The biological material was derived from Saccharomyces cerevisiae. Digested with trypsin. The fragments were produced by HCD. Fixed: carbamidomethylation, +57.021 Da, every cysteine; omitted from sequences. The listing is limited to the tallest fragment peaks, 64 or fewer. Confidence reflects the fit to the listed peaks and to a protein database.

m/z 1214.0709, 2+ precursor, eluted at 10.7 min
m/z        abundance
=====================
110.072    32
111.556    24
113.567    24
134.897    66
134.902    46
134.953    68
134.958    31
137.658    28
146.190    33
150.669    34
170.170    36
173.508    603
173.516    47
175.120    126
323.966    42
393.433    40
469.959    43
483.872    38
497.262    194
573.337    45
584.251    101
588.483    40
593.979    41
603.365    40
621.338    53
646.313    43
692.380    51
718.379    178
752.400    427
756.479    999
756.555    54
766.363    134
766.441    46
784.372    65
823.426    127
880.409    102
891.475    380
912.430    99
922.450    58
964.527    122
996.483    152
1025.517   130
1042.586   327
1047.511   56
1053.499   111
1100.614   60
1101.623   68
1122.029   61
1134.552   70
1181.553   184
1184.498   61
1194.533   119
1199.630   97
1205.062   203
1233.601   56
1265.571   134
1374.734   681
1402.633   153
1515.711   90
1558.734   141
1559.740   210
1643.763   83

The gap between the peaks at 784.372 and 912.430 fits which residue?
A difference of 128.058 is observed; it matches glutamine (Q), residue mass 128.059.

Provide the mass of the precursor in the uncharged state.
By the relation M = (m/z − 1.00728) × 2, M is 2426.127 Da.

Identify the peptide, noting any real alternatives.
1. PSHFDTVQLHAGQENPGDNAHR 0.99

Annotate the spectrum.
| m/z | ion |
|---|---|
| 110.072 | imm. H |
| 175.120 | y1 |
| 497.262 | y4 |
| 584.251 | b5 |
| 766.363 | y7 |
| 784.372 | b7 |
| 880.409 | y8 |
| 912.430 | b8 |
| 922.450 | y17^2+ |
| 1025.517 | b9 |
| 1053.499 | y19^2+ |
| 1122.029 | y20^2+ |
| 1194.533 | y11 |
| 1205.062 | p-H2O^2+ |
| 1233.601 | b11 |
| 1265.571 | y12 |
| 1402.633 | y13 |
| 1515.711 | y14 |
| 1643.763 | y15 |